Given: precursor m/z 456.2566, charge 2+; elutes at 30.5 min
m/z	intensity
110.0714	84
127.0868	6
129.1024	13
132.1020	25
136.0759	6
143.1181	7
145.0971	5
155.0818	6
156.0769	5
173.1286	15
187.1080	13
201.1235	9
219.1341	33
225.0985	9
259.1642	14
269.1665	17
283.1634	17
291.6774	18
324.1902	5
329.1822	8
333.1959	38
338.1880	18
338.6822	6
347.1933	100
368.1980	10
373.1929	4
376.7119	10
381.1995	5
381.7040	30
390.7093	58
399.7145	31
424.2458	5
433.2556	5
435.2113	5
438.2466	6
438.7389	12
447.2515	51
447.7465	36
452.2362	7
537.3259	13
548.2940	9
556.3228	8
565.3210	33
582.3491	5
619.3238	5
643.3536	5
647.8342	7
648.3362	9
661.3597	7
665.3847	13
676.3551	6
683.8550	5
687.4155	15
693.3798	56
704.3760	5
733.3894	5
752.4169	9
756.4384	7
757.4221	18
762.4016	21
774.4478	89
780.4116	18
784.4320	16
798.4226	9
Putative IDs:
* HSRALQSI (prob. 99%)
Mods: none
Monoisotopic mass: 910.4985 Da
Explained intensity: 71%
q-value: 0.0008
Source protein: ATP-dependent zinc metalloprotease YME1L1 (YME1L1, Q96TA2)
Location: 185-192
Observed mass: 910.499 Da
What each peak is: 110.0714 immonium H | 132.1020 y1 | 201.1235 y2-H2O | 219.1341 y2 | 225.0985 b2 | 283.1634 b5 2+ | 329.1822 y3-H2O | 338.1880 b6-H2O 2+ | 338.6822 b6-NH3 2+ | 347.1933 y3 | 381.1995 b3 | 381.7040 b7-H2O 2+ | 390.7093 b7 2+ | 435.2113 b4-NH3 | 447.2515 precursor-H2O 2+ | 447.7465 precursor-NH3 2+ | 452.2362 b4 | 537.3259 a5 | 548.2940 b5-NH3 | 565.3210 b5 | 665.3847 a6 | 676.3551 b6-NH3 | 687.4155 y6 | 693.3798 b6 | 752.4169 a7 | 756.4384 y7-H2O | 757.4221 y7-NH3 | 762.4016 b7-H2O | 774.4478 y7 | 780.4116 b7

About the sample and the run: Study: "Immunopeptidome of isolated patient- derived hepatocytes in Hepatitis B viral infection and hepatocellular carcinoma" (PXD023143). Sample organism: Homo sapiens. Experimental condition: extract: HLA-I bound peptides (immunoprecipitation). Data were acquired on peptides that had not been treated with a protease. The fragmentation method was HCD, and the measurements were made on Orbitrap Fusion Lumos.